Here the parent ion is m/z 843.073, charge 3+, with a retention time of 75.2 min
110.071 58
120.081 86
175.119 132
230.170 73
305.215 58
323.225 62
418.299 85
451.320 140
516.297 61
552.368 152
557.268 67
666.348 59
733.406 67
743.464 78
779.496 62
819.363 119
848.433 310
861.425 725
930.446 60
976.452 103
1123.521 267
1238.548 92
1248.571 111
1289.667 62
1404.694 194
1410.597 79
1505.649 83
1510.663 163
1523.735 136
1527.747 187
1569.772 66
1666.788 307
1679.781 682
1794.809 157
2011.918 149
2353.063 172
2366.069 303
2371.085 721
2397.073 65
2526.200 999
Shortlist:
- (+304.21)-AELDDLRGDDFN(+0.98)GSSNPLMR, 90%
Chemical formula: C99[13C]7H168N28[15N]2O39S
Protein match: MTCL family member 3 (Mtcl3, A0ABK0L8H3)
Position in protein: 614-633
Observed mass: 2526.197 Da
Stretches of unproven order: A1-D4, L6-R7, G8-D9, G13-N16, P17-M19
Assigned peaks:
175.119  y1
516.297  y4
861.425  y8
976.452  y9
1123.521  y10
1238.548  y11
1410.597  y13
1679.781  y15
1794.809  y16
733.406  b4
848.433  b5
1289.667  b9
1404.694  b10
1666.788  b12
2011.918  b16
120.081  F immonium
305.215  whole tag

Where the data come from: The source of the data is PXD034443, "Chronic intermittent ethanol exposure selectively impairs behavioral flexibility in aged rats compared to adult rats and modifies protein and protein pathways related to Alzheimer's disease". The sample was taken from Rattus norvegicus. Experimental condition: material: hippocampus; time: young adult (8 weeks old at start); tmt mix: ethanol gavage and water gavage rats; fraction: 11. Digestion protease: trypsin. Data acquired on Q Exactive HF.